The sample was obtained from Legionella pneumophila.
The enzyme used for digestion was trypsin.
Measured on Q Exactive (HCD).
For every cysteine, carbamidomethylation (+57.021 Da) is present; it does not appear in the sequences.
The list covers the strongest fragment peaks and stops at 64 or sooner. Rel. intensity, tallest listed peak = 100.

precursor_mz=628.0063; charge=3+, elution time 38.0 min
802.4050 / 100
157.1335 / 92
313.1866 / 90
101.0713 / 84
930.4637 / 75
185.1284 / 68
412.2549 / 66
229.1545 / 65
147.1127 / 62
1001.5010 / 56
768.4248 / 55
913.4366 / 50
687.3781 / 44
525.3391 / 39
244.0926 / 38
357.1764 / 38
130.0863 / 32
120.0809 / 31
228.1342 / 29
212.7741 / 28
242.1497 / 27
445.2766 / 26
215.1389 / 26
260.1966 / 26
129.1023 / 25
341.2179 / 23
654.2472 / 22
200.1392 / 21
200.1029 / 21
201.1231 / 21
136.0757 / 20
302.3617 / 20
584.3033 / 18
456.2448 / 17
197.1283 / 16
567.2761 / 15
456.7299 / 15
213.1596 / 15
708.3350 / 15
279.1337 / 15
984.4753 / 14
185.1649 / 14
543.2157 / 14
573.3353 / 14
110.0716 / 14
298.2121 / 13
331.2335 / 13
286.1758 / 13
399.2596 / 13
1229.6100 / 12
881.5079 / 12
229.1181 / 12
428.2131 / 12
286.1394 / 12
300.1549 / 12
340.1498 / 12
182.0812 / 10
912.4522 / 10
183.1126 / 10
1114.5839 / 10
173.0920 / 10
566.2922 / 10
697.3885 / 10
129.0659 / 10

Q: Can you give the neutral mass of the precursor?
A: Neutral mass = 3 × (m/z − 1.00728) = 1880.997 Da.

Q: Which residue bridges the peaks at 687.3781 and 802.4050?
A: Measured gap 115.0269 versus residue mass 115.0269: a match to aspartate (D).

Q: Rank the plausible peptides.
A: ALQVLQDLAQDNQNAIK
Confidence in the match: 99%

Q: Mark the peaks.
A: 101.0713 Imm-Q, 129.1023 y1-18, 130.0863 y1-17, 147.1127 y1, 157.1335 a2, 185.1284 b2, 185.1649 int. VL-28, 200.1029 int. AQ, 200.1392 int. QV-28, 201.1231 int. DL-28, 213.1596 int. VL, 228.1342 int. QV, 229.1181 int. DL, 242.1497 int. LQ, 244.0926 int. QD, 260.1966 y2, 300.1549 int. DLA, 313.1866 b3, 331.2335 y3, 341.2179 int. LQV, 357.1764 int. LQD, 412.2549 b4, 428.2131 int. QDLA, 445.2766 y4, 456.2448 int. VLQD, 456.7299 y8-18(2+), 525.3391 b5, 573.3353 y5, 687.3781 y6, 768.4248 b7, 802.4050 y7, 881.5079 b8, 912.4522 y8-18, 913.4366 y8-17, 930.4637 y8, 984.4753 y9-17, 1001.5010 y9, 1114.5839 y10, 1229.6100 y11